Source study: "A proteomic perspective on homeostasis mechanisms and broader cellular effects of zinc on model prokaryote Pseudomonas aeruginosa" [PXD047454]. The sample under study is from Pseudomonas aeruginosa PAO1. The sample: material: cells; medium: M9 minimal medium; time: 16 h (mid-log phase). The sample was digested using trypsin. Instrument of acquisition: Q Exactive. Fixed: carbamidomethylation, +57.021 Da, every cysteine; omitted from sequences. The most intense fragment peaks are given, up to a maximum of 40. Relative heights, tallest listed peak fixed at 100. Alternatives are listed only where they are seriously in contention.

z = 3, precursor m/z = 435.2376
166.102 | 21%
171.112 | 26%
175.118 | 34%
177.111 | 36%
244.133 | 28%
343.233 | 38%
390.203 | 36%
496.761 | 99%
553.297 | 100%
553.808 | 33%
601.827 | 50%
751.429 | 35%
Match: TPLALLDAPASGR and a sodium ion in place of a proton (+21.982 Da), position not fixed by the fragments
Conf.: 90%
Other contenders: n/a
From protein: Phosphoribosylformylglycinamidine synthase (purL, Q9HXN2)
Protein's organism: Pseudomonas aeruginosa
Precursor neutral mass: 1302.691 Da
Peak annotations: 171.112 -> a2 | 175.118 -> y1 | 244.133 -> y5++ | 390.203 -> y4 | 496.761 -> y10++ | 553.297 -> y11++ | 601.827 -> y12++